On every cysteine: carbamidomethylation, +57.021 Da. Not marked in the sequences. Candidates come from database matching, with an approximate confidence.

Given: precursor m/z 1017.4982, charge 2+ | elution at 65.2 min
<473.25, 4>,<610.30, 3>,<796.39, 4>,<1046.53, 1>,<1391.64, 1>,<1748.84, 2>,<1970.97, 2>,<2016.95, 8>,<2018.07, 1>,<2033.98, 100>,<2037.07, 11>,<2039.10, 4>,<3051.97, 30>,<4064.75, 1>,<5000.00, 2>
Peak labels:
473.25,y4
610.30,y5
796.39,y6
1046.53,y8
1391.64,y11
1748.84,y14
2033.98,precursor
Ranking:
1. GLDMLINCAHIWHPSNR (fairly high, 90%)
Monoisotopic mass: 2032.9724 Da
Precursor error: +4.7 ppm
Intensity explained: 66%
Bonds covered: 6 of 16
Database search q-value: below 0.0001
Order not shown by the fragments: G1-D3, M4-I6, N7-A9, H10-I11, P14-R17

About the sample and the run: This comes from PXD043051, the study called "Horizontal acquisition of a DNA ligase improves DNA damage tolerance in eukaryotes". The sample derives from Adineta vaga. Sample details: material: whole animal soluble protein extract. Protein digestion was performed with trypsin. MS/MS acquired on timsTOF Pro.